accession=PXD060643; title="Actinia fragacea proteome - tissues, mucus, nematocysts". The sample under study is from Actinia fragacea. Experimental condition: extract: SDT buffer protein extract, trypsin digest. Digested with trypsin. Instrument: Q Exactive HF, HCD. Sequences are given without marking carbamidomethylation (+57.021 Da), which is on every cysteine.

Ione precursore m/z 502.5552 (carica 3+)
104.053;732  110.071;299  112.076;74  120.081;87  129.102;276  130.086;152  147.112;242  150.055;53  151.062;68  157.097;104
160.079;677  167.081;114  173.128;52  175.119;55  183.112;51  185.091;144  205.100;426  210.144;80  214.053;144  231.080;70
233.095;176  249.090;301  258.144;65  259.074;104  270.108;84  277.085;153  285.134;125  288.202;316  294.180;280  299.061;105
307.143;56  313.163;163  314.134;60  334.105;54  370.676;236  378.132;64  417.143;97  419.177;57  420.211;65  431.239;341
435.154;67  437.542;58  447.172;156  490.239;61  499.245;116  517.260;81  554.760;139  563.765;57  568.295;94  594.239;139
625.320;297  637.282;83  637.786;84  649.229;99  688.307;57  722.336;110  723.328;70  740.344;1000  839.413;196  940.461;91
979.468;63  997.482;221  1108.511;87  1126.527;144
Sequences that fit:
* M[+15.9949]TMEGTVN[+0.9840]GHHFK, moderate
* MTM[+15.9949]EGTVN[+0.9840]GHHFK, very weak
The fragments leave the site open.
Observed mass: 1504.644 Da
Peak annotations (first sequence): Imm-M (104.05), Imm-H (110.07), Imm-F (120.08), y1-18 (129.10), y1-17 (130.09), y1 (147.11), b2-64 (185.09), int. TM-28 (205.10), b2-18 (231.08), int. TM (233.10), b2 (249.09), int. GTV (258.14), int. HF (285.13), y2 (294.18), y5^2 (313.16), y6^2 (370.68), y7^2 (420.21), y3 (431.24), int. N[+0.9840]GHH (447.17), y9-18^2 (490.24), y9^2 (499.25), y10-18^2 (554.76), y10^2 (563.77), y4 (568.30), y5 (625.32), b6-18 (649.23), y6 (740.34), y7 (839.41), y8 (940.46), y9-18 (979.47), y9 (997.48), y10-18 (1108.51), y10 (1126.53)